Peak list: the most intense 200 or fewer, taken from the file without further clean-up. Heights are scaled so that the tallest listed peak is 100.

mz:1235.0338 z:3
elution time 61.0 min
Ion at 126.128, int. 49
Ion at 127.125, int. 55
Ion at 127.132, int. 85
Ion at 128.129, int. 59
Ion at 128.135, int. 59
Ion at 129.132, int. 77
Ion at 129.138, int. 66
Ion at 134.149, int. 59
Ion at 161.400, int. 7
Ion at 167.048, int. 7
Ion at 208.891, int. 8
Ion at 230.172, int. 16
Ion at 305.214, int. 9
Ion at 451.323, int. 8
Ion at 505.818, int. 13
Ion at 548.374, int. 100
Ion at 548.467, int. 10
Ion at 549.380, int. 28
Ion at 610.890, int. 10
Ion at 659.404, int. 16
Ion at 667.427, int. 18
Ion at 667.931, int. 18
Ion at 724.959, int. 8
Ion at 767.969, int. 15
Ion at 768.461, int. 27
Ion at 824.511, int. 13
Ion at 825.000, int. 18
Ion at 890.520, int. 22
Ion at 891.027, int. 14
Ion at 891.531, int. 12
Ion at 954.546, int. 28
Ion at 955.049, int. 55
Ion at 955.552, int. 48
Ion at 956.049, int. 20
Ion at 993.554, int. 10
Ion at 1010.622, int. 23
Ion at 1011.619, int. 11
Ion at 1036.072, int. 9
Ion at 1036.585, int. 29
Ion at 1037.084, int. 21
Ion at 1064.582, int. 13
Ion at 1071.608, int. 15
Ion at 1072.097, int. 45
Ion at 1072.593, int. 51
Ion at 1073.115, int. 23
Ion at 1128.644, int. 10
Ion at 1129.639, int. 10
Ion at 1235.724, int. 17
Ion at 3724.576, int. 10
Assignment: [TMTpro]-SGEK[TMTpro]PLLGGSLMEYAILSAIAAMNEPK[TMTpro]
Confidence in the match: 90%
Calculated monoisotopic mass: 3702.0558 Da
Share of listed intensity explained: 72%
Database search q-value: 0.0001
Species: Mus musculus
Fragment matches: 451.323 y1 | 548.374 y2 | 993.554 y6 | 1064.582 y7 | 1010.622 b4 | 505.818 b4(2+) | 610.890 b6(2+) | 667.427 b7(2+) | 767.969 b10(2+) | 824.511 b11(2+) | 954.546 b13(2+) | 1036.072 b14(2+) | 1071.608 b15(2+) | 659.404 y3-H2O | 126.128 reporter | 127.125 reporter | 127.132 reporter | 128.129 reporter | 128.135 reporter | 129.132 reporter | 129.138 reporter | 134.149 reporter | 549.380 y2 iso1 | 667.931 b7(2+) iso1 | 955.049 b13(2+) iso1 | 955.552 b13(2+) iso2 | 956.049 b13(2+) iso3 | 1011.619 b4 iso1

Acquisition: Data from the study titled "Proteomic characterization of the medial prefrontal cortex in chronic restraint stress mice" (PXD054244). Sample origin: Mus musculus. Conditions of this sample: material: medial prefrontal cortex. Proteolysis was carried out with trypsin. These spectra were measured on Orbitrap Fusion Lumos.